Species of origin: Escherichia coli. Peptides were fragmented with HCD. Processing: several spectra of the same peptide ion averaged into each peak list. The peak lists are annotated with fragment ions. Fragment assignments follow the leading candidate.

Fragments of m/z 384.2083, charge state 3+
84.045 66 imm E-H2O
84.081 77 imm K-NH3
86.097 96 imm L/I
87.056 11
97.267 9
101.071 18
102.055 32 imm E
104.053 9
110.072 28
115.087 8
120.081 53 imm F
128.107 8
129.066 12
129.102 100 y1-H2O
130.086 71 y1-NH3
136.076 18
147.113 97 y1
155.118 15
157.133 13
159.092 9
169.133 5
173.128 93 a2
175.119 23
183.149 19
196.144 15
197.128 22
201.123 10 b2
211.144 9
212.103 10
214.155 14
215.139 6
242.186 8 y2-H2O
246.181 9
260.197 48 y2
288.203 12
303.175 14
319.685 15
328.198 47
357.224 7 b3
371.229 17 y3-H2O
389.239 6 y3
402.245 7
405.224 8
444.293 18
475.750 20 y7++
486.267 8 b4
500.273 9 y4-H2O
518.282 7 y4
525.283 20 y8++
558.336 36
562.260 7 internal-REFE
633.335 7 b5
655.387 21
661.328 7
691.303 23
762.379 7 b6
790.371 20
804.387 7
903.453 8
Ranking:
  TVREFEELK (prob. 0.99)
Monoisotopic mass: 1149.6030 Da | Explained intensity: 62% | Bonds covered: 8 of 8 | Protein: Prophage bactoprenol glucosyl transferase homolog (yfdH, P77293) | Protein's organism: Escherichia coli | Order not shown by the fragments: none